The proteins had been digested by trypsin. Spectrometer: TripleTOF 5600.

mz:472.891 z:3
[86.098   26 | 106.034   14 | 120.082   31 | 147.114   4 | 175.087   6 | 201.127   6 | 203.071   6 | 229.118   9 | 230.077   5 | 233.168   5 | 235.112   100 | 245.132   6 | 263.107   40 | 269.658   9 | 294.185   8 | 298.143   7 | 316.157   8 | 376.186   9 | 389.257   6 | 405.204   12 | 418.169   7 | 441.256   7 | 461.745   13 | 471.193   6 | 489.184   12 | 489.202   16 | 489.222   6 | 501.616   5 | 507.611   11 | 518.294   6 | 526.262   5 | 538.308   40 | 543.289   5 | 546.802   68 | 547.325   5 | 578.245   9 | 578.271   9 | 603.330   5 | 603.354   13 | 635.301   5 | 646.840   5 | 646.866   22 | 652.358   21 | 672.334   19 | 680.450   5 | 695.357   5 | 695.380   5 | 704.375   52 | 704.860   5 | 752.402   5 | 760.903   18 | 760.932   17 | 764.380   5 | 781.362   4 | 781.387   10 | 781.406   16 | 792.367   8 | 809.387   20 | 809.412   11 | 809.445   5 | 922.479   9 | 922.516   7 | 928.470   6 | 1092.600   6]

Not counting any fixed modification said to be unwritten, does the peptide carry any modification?
No modification to report.

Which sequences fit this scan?
STDNAFENPFFK
Estimated confidence: 0.99
Other candidates: -

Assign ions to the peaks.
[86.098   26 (unassigned) | 106.034   14 (unassigned) | 120.082   31 (imm F) | 147.114   4 (y1) | 175.087   6 (unassigned) | 201.127   6 (unassigned) | 203.071   6 (unassigned) | 229.118   9 (unassigned) | 230.077   5 (unassigned) | 233.168   5 (unassigned) | 235.112   100 (unassigned) | 245.132   6 (unassigned) | 263.107   40 (unassigned) | 269.658   9 (y4^2) | 294.185   8 (y2) | 298.143   7 (unassigned) | 316.157   8 (unassigned) | 376.186   9 (unassigned) | 389.257   6 (unassigned) | 405.204   12 (unassigned) | 418.169   7 (b4) | 441.256   7 (y3) | 461.745   13 (unassigned) | 471.193   6 (b5-18) | 489.184   12 (unassigned) | 489.202   16 (b5) | 489.222   6 (unassigned) | 501.616   5 (unassigned) | 507.611   11 (unassigned) | 518.294   6 (unassigned) | 526.262   5 (unassigned) | 538.308   40 (y4) | 543.289   5 (unassigned) | 546.802   68 (unassigned) | 547.325   5 (unassigned) | 578.245   9 (unassigned) | 578.271   9 (unassigned) | 603.330   5 (unassigned) | 603.354   13 (unassigned) | 635.301   5 (unassigned) | 646.840   5 (unassigned) | 646.866   22 (unassigned) | 652.358   21 (y5) | 672.334   19 (unassigned) | 680.450   5 (unassigned) | 695.357   5 (unassigned) | 695.380   5 (unassigned) | 704.375   52 (unassigned) | 704.860   5 (unassigned) | 752.402   5 (unassigned) | 760.903   18 (unassigned) | 760.932   17 (unassigned) | 764.380   5 (y6-17) | 781.362   4 (unassigned) | 781.387   10 (y6) | 781.406   16 (unassigned) | 792.367   8 (unassigned) | 809.387   20 (unassigned) | 809.412   11 (unassigned) | 809.445   5 (unassigned) | 922.479   9 (unassigned) | 922.516   7 (unassigned) | 928.470   6 (y7) | 1092.600   6 (unassigned)]

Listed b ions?
b4 and b5.

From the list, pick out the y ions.
y1, y2, y3, y4, y5, y6 and y7.